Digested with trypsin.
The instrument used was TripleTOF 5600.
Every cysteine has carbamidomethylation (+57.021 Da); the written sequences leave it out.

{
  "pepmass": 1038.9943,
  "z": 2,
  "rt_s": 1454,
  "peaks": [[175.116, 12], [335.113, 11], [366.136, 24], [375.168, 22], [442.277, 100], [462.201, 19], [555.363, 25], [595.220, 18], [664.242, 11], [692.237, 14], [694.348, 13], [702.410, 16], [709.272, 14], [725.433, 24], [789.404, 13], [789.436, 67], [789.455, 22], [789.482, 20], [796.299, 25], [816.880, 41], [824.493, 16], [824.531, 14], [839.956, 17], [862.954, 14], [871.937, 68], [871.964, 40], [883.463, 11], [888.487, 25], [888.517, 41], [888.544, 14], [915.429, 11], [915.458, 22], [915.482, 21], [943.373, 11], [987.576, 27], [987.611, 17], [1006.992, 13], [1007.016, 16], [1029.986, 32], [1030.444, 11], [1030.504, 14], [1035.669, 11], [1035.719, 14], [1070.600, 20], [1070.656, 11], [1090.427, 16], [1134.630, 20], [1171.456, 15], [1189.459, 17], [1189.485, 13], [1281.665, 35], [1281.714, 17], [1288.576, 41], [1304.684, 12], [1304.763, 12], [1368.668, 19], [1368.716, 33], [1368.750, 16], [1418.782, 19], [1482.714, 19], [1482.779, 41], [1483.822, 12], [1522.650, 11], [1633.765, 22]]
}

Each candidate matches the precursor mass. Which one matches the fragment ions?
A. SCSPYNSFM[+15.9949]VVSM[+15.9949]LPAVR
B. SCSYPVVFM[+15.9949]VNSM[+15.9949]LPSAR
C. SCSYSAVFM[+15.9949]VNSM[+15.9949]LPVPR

A, i.e. SCSPYNSFM[+15.9949]VVSM[+15.9949]LPAVR.

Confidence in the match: high
Ions assigned:
- y1, 175.116
- y4, 442.277
- y5, 555.363
- y6, 702.410
- y7, 789.436
- y8, 888.487
- y9, 987.576
- y11, 1281.665
- y12, 1368.716
- y13, 1482.779
- y15^2+, 871.937
- y16^2+, 915.458
- b5, 595.220
- b6, 709.272
- b7, 796.299
- b8, 943.373
- b10, 1189.459
- y7-64, 725.433
- b6-17, 692.237
- b10-18, 1171.456
- parent-64^2+, 1006.992
- parent-18^2+, 1029.986
- PYN internal, 375.168
- SPYN internal, 462.201